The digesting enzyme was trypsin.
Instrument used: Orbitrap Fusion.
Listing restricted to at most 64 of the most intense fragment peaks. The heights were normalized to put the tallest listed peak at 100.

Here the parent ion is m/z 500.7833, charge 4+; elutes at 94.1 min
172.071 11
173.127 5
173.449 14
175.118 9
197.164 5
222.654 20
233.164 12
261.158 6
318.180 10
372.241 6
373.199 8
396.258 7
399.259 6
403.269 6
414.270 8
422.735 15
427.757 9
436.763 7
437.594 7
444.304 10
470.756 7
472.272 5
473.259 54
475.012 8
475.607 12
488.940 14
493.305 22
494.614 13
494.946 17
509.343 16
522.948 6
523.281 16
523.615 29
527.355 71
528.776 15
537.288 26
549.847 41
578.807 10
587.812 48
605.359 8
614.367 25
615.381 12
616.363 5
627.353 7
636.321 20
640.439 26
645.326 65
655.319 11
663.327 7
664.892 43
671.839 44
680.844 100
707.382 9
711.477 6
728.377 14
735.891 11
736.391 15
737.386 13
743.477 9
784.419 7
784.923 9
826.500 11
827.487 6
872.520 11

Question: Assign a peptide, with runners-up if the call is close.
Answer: KLATIIADTQTVEGDLRR, very high

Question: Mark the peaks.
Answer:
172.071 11 unassigned
173.127 5 unassigned
173.449 14 unassigned
175.118 9 y1
197.164 5 unassigned
222.654 20 y3^2+
233.164 12 unassigned
261.158 6 unassigned
318.180 10 unassigned
372.241 6 unassigned
373.199 8 y6^2+
396.258 7 b4-H2O
399.259 6 int(LATI)
403.269 6 unassigned
414.270 8 b4
422.735 15 y7^2+
427.757 9 unassigned
436.763 7 unassigned
437.594 7 unassigned
444.304 10 y3
470.756 7 unassigned
472.272 5 unassigned
473.259 54 y8^2+
475.012 8 unassigned
475.607 12 unassigned
488.940 14 unassigned
493.305 22 unassigned
494.614 13 unassigned
494.946 17 unassigned
509.343 16 b5-H2O
522.948 6 unassigned
523.281 16 unassigned
523.615 29 unassigned
527.355 71 b5
528.776 15 y9-NH3^2+
537.288 26 y9^2+
549.847 41 unassigned
578.807 10 y10-H2O^2+
587.812 48 y10^2+
605.359 8 unassigned
614.367 25 unassigned
615.381 12 unassigned
616.363 5 unassigned
627.353 7 unassigned
636.321 20 y11-H2O^2+
640.439 26 b6
645.326 65 y11^2+
655.319 11 unassigned
663.327 7 unassigned
664.892 43 unassigned
671.839 44 y12-H2O^2+
680.844 100 y12^2+
707.382 9 unassigned
711.477 6 b7
728.377 14 unassigned
735.891 11 unassigned
736.391 15 unassigned
737.386 13 y13^2+
743.477 9 unassigned
784.419 7 unassigned
784.923 9 y14-H2O^2+
826.500 11 b8
827.487 6 unassigned
872.520 11 unassigned